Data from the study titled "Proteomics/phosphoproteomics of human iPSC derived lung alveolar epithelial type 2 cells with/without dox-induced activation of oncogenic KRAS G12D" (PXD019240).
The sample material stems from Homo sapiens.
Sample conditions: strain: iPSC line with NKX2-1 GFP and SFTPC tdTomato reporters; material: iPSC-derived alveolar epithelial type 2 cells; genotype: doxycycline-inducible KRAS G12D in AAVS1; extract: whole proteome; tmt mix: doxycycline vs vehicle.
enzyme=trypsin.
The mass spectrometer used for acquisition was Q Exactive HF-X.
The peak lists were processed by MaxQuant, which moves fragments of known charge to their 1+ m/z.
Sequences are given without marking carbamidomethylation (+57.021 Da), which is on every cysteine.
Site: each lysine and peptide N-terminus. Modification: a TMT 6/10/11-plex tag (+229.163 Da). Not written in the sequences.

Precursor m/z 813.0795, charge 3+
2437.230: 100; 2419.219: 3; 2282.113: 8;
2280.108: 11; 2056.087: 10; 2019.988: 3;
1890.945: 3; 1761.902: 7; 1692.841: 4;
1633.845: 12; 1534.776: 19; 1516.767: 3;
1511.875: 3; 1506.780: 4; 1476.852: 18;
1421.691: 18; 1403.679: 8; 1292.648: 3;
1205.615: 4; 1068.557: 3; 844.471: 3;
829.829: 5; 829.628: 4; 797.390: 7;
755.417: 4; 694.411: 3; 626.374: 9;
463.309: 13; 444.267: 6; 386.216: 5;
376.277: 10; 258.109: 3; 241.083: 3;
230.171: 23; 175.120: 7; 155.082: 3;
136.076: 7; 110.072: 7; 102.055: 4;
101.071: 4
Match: GTEMCPKSEDVWLEAAR
Match probability: 60%
Other possibilities: something else (confidence 40%)
Neutral mass: 2436.217 Da
Peak labels:
m/z 2437.230: parent
m/z 230.171: whole tag
m/z 175.120: y1
m/z 797.390: b10^2
m/z 1692.841: b11
m/z 102.055: Imm-E
m/z 844.471: y7